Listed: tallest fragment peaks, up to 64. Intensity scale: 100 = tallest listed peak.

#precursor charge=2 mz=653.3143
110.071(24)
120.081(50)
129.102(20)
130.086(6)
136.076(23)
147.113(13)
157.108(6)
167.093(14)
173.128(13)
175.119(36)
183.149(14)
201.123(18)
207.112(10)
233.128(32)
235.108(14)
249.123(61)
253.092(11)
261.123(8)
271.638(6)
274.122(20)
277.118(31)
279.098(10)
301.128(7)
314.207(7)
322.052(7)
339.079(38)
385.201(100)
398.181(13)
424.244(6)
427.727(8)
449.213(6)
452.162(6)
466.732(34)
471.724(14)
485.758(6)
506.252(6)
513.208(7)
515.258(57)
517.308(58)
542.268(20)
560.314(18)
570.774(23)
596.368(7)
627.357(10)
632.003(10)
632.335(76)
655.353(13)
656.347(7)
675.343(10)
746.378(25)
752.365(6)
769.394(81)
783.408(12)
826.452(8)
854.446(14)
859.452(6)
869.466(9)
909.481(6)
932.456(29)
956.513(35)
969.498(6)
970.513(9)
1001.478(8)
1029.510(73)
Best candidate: FEPYHDSALAR (0.99)
Monoisotopic mass: 1304.6149 Da | Precursor error: -0.7 ppm | Explained intensity: 64% | Bonds covered: 6 of 10 | Observed mass: 1304.614 Da
Assigned peaks:
ion	m/z
H immonium	110.07
F immonium	120.08
Y immonium	136.08
y1-18	157.11
y1	175.12
int(PY-28)	233.13
a2	249.12
int(HD)	253.09
int(PY)	261.12
b2	277.12
int(YH)	301.13
y7^2+	385.20
int(PYH)	398.18
y8^2+	466.73
y9-18^2+	506.25
int(PYHD)	513.21
y9^2+	515.26
y5	517.31
y10-18^2+	570.77
y6	632.34
y7-17	752.37
y7	769.39
y8	932.46
y9	1029.51

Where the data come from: The sample was obtained from Homo sapiens. Conditions of this sample: clinical group: histologically normal; time: adult; material: B cells; extract: basic reversed-phase peptide fractionation; method: basic reversed-phase fractionation, LTQ Orbitrap Elite; fraction: 02. Digested with trypsin. Fragmentation = HCD.